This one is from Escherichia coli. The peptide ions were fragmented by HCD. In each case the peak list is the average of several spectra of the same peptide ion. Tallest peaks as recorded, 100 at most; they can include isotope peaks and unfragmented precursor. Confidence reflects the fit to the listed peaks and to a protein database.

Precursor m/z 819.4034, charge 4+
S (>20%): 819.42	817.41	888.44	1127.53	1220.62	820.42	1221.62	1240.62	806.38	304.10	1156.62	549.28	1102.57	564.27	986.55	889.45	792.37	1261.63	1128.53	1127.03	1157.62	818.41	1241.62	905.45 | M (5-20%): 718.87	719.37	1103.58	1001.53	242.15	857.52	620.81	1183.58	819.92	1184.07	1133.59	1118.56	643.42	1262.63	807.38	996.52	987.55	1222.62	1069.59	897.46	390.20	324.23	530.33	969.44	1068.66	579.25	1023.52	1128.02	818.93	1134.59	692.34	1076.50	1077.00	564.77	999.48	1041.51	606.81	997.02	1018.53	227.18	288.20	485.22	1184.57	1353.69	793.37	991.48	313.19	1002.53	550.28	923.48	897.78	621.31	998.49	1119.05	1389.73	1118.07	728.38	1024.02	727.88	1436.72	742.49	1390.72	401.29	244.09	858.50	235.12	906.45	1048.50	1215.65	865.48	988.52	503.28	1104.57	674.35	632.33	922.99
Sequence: HPDTQLNYANEFDLNIKGWLLNEPNYR (99%)
Theoretical neutral mass: 3273.5843 Da | Explained intensity: 22% | Species: Escherichia coli | Residues the ladder does not order: H1-P2, D3-Q5, N10-E11, L14-I16, G18-W19, N22-E23, P24-R27
Matched peaks: b2 235.12; b8^2+ 485.22; y4 549.28; y4 iso1 550.28; b5 579.25; b6 692.34; y6 792.37; y6 iso1 793.37; b7 806.38; b7 iso1 807.38; y14^2+ 865.48; y7 905.45; y7 iso1 906.45; y15^2+ 922.99; y15^2+ iso1 923.48; b8 969.44; y16^2+ 996.52; y16^2+ iso1 997.02; b17-H2O^2+ 998.49; y8 1018.53; y18^2+ 1118.07; y18^2+ iso1 1118.56; y18^2+ iso2 1119.05; y10 1261.63; y10 iso1 1262.63; y11 1389.73; y11 iso1 1390.72